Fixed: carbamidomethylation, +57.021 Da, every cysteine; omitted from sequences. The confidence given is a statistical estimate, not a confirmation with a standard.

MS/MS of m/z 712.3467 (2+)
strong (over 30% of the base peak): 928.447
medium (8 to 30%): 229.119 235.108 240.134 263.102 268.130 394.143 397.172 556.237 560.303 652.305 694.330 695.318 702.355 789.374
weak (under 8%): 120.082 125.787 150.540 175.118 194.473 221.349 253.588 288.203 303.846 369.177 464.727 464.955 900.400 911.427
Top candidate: [Gln->pyro-Glu]-QGVEVPEGQNDLR, high
Modifications: cyclisation to pyroglutamate on the N-terminus
Formula: C59H94N18O23
Monoisotopic mass: 1422.6739 Da
Backbone bonds with an ion: 6 of 12
Neutral mass: 1422.679 Da
Order not shown by the fragments: Q1-V3, P6-E7, G8-D11
Fragment assignments:
175.12	y1
229.12	int VE
240.13	a3
268.13	b3
288.20	y2
369.18	a4
397.17	b4
464.73	y8++
702.36	y6
911.43	y8-NH3
928.45	y8

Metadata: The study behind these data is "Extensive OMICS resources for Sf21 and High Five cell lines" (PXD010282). Species listed for the study: Spodoptera frugiperda and Trichoplusia ni. Experimental condition: strain: High Five; material: cells; extract: tryptic peptides, high pH reversed-phase prefractionated; method: MaxQuant Andromeda peak list, HCD FTMS. Protease for the digest: trypsin. Peaks come from MaxQuant's processed lists, in which most multiply charged fragments are given as 1+.